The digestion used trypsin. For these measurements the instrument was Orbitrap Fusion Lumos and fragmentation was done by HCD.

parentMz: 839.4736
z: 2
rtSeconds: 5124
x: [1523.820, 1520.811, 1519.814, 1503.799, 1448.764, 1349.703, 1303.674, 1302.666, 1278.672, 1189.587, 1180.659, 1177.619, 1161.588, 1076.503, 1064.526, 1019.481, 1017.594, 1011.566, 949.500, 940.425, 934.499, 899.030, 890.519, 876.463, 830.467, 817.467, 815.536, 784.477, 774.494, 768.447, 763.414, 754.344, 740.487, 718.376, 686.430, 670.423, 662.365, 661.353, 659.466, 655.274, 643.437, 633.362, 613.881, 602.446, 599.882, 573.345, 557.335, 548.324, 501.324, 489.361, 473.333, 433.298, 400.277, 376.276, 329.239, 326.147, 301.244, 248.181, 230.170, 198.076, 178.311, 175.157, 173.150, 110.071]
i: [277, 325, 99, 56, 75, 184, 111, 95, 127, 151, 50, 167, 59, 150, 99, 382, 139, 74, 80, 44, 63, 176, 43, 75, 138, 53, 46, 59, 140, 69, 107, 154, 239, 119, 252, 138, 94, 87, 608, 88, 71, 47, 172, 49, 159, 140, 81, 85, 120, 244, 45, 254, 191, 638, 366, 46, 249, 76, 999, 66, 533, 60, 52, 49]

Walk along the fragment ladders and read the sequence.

The neutral mass of the precursor (m/z 839.4736, 2+) is 1676.933 Da.

y series, C-terminal residue first, counted from water plus a proton (19.018):
y1 376.276: +357.258 = K(+229.16)
y2 489.361: +113.085 = L/I
y3 602.446: +113.085 = L/I
y4 659.466: +57.020 = G
y5 774.494: +115.028 = D
y7 1017.594: +243.100 = possibly D + Q, or E + N, or G + W (order not shown)
y8 1177.619: +160.025 = C(+57.02)
y9 1278.672: +101.053 = T
y10 1349.703: +71.031 = A
Spacing between the final y ion and MH+: 328.24 = V with the terminal +229.16

We read the b series from the N-terminus, starting from a proton (1.007):
b1 329.239: +328.232 = V with the terminal +229.16
b2 400.277: +71.038 = A
b3 501.324: +101.047 = T
b4 661.353: +160.029 = C(+57.02)
b5 718.376: +57.023 = G
b7 1019.481: +301.105 = possibly D + W (order not shown)
b8 1076.503: +57.022 = G
b9 1189.587: +113.084 = L/I
b10 1302.666: +113.079 = L/I
What remains between the final b ion and the whole peptide (MH+, less water)? 357.26 = K(+229.16)

b 718.376 plus y 774.494 differs from the neutral mass plus two protons by 186.08 = W

Result: [+229.1629]-VATC[+57.0215]GWDGLIK[+229.1629], 1676.933 Da (calculated). The masses do not tell L from I, so that choice is not read from the ladders.

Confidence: almost certain, 99%
Ions assigned: 230.170 (intact tag) | 301.244 (a1) | 329.239 (b1) | 376.276 (y1) | 400.277 (b2) | 473.333 (a3) | 489.361 (y2) | 501.324 (b3) | 602.446 (y3) | 633.362 (a4) | 659.466 (y4) | 661.353 (b4) | 718.376 (b5) | 774.494 (y5) | 830.467 (precursor-H2O++) | 1017.594 (y7) | 1019.481 (b7) | 1076.503 (b8) | 1161.588 (a9) | 1177.619 (y8) | 1189.587 (b9) | 1278.672 (y9) | 1302.666 (b10) | 1303.674 (b10 isotope) | 1349.703 (y10)